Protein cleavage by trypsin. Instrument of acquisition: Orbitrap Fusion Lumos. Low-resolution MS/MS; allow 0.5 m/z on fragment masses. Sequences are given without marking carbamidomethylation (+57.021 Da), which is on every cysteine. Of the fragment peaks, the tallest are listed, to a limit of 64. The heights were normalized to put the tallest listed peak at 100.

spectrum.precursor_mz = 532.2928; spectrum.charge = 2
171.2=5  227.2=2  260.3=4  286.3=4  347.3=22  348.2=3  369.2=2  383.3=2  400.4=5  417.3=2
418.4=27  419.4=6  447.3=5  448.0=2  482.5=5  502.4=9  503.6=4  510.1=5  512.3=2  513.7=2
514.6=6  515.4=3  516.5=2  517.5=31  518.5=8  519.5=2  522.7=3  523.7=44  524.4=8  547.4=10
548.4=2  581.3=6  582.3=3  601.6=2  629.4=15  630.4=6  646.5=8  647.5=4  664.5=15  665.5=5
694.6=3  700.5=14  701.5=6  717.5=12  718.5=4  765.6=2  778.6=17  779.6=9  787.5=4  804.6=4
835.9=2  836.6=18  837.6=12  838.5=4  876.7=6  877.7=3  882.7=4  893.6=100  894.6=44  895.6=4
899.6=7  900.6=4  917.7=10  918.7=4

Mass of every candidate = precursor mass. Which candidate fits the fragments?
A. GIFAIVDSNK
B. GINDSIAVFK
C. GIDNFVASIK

C, sequence GIDNFVASIK. b and y ions matched: 8 for A, 8 for B and 17 for C.

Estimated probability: 0.99
Assignments:
b2 171.2
y2 260.3
b3 286.3
y3 347.3
b4-NH3 383.3
y4 418.4
y4 isotope 419.4
y5 517.5
y5 isotope 518.5
p-H2O 2+ 523.7
b5 547.4
b5 isotope 548.4
b6-NH3 629.4
b6-NH3 isotope 630.4
b6 646.5
y6 664.5
y6 isotope 665.5
b7-NH3 700.5
b7-NH3 isotope 701.5
b7 717.5
b7 isotope 718.5
y7 778.6
y7 isotope 779.6
b8-NH3 787.5
b8 804.6
y8 893.6
y8 isotope 894.6
b9-H2O 899.6
b9 917.7
b9 isotope 918.7